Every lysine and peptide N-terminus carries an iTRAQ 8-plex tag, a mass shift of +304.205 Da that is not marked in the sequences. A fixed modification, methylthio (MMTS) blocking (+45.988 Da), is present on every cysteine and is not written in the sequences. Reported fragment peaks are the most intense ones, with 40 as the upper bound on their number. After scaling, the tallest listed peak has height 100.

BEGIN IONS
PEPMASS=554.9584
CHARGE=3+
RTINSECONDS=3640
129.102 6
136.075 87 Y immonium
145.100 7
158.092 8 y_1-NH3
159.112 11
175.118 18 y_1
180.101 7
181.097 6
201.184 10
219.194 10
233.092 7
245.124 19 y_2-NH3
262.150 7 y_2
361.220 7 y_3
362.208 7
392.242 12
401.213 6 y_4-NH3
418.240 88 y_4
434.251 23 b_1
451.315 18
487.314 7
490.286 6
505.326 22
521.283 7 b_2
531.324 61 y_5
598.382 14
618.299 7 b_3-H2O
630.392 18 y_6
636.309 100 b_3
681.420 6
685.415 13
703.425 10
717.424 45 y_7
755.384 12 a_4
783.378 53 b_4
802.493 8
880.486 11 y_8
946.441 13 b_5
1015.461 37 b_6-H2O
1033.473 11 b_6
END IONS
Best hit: ESDFYSVLGVSR
Assignment confidence: secure
Modifications: only the fixed ones
Elemental formula: C67[13C]7H115N18[15N]O24
Calculated mass: 1661.8568 Da
Bonds covered: 11 of 11
Measured neutral mass: 1661.853 Da
Termini: one end was not made by the enzyme

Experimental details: The sample was sourced from Triticum aestivum. Sample conditions: strain: near-isogenic line pair qDSI.4B.1-8; material: flag leaf; time: 7 days after anthesis; fraction: 8. enzyme=trypsin. The instrument was Q Exactive HF.